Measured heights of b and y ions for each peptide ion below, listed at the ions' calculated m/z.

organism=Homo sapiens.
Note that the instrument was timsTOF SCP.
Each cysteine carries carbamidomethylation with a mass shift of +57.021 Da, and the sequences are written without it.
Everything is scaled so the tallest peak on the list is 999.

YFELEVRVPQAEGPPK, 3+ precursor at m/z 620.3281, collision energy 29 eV
[823.431, 699] <y8>
[774.923, 606] <y14^2>
[710.401, 706] <y13^2>
[682.308, 386] <b5>
[653.859, 653] <y12^2>
[598.320, 140] <y6>
[589.338, 999] <y11^2>
[553.266, 546] <b4>
[518.777, 626] <b8^2>
[440.182, 559] <b3>
[311.139, 806] <b2>

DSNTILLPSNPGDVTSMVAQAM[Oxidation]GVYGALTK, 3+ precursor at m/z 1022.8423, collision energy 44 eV
[1268.643, 802] <y25^2>
[1155.559, 717] <y23^2>
[1006.495, 171] <y20^2>
[808.456, 495] <y8>
[757.409, 751] <b7>
[652.366, 546] <y6>
[644.325, 948] <b6>
[531.241, 999] <b5>
[418.157, 580] <b4>

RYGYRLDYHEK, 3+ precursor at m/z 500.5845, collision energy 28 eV
[1087.532, 296] <b8>
[809.442, 204] <b6>
[804.389, 192] <y6>
[691.305, 372] <y5>
[677.320, 735] <b10^2>
[612.799, 519] <b9^2>
[590.791, 276] <y9^2>
[576.278, 288] <y4>
[544.270, 687] <b8^2>
[540.257, 356] <b4>
[462.738, 999] <b7^2>
[413.214, 208] <y3>
[377.193, 324] <b3>
[348.682, 491] <b5^2>
[320.172, 360] <b2>
[288.642, 496] <y4^2>
[276.155, 360] <y2>

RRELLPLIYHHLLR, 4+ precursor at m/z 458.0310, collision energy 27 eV
[1154.704, 304] <b9>
[991.641, 323] <b8>
[878.557, 480] <b7>
[838.468, 294] <y6>
[765.473, 294] <b6>
[675.405, 490] <y5>
[668.420, 294] <b5>
[646.385, 539] <b10^2>
[581.348, 617] <y9^2>
[577.856, 632] <b9^2>
[555.336, 543] <b4>
[538.346, 999] <y4>
[496.324, 524] <b8^2>
[439.782, 500] <b7^2>
[401.287, 401] <y3>
[383.240, 646] <b6^2>
[338.206, 793] <y5^2>
[334.714, 504] <b5^2>
[288.203, 573] <y2>
[278.172, 460] <b4^2>
[269.677, 524] <y4^2>
[221.630, 362] <b3^2>

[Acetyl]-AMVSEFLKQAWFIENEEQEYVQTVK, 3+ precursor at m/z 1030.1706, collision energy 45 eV
[1495.691, 452] <y12>
[1333.661, 312] <b11>
[1147.582, 401] <b10>
[1123.563, 395] <y9>
[994.520, 267] <y8>
[983.474, 592] <b16^2>
[971.465, 598] <y15^2>
[948.486, 452] <b8>
[866.462, 299] <y7>
[820.391, 445] <b7>
[804.891, 675] <y13^2>
[797.410, 700] <b13^2>
[748.349, 656] <y12^2>
[737.419, 999] <y6>
[707.307, 802] <b6>
[683.828, 719] <y11^2>
[667.334, 312] <b11^2>
[574.356, 503] <y5>
[574.294, 974] <b10^2>
[560.238, 573] <b5>
[538.776, 229] <b9^2>
[475.287, 668] <y4>
[431.196, 751] <b4>
[347.229, 471] <y3>
[344.164, 356] <b3>
[245.095, 496] <b2>

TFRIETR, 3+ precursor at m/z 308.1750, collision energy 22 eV
[647.351, 346] <b5>
[518.309, 272] <b4>
[518.293, 262] <y4>
[411.235, 999] <y6^2>
[405.209, 283] <y3>
[337.701, 580] <y5^2>
[276.167, 283] <y2>